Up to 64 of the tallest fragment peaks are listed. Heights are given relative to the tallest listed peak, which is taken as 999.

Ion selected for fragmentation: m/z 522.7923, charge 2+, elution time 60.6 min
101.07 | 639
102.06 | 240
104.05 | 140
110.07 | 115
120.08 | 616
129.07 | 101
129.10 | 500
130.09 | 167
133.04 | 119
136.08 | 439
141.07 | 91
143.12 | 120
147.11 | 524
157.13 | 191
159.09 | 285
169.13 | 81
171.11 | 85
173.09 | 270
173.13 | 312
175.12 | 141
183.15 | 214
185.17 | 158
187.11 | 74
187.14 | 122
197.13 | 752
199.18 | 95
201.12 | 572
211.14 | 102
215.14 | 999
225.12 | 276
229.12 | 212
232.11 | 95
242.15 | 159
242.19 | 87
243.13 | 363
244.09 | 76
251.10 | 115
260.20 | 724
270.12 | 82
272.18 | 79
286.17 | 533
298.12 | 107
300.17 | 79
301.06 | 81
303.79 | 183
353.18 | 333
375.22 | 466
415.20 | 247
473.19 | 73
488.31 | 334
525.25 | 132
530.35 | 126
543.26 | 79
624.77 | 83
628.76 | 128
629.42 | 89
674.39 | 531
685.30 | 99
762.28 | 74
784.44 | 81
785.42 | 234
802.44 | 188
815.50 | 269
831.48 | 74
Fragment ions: y1 +K 147.11, y2 +L 260.20, y3 +D 375.22, y4 +L 488.31, y5 +W 674.39, y6 +Q 802.44, b2 +EL 243.13, y1-H2O 129.10, y1-NH3 130.09, y2-H2O 242.19, y6-H2O 784.44, y6-NH3 785.42, b2-H2O 225.12, b3-H2O 353.18, a1 102.06, a2 215.14, internal WLD 415.20, internal QWLD 543.26, immonium Q 101.07, immonium W 159.09
ID: ELQWLDLK
Confidence: 0.99
Molecular formula: C49H77N11O14 | Theoretical neutral mass: 1043.5651 Da | Mass error: +4.7 ppm | Matched intensity: 48% | Bond coverage: 6 of 7 | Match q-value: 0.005 | From protein: Leucine-rich repeat-containing protein 59-like (LOC116300275, A0A6P8IE77) | Residues: 108-115 | Observed mass: 1043.570 Da | Order not shown by the fragments: E1-L2

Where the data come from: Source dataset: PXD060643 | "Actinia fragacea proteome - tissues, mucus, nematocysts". In terms of species, the sample is from Actinia fragacea. Sample details: extract: SDT buffer protein extract, trypsin digest. Enzyme: trypsin. The measurements used Q Exactive HF as the mass spectrometer and HCD for fragmentation.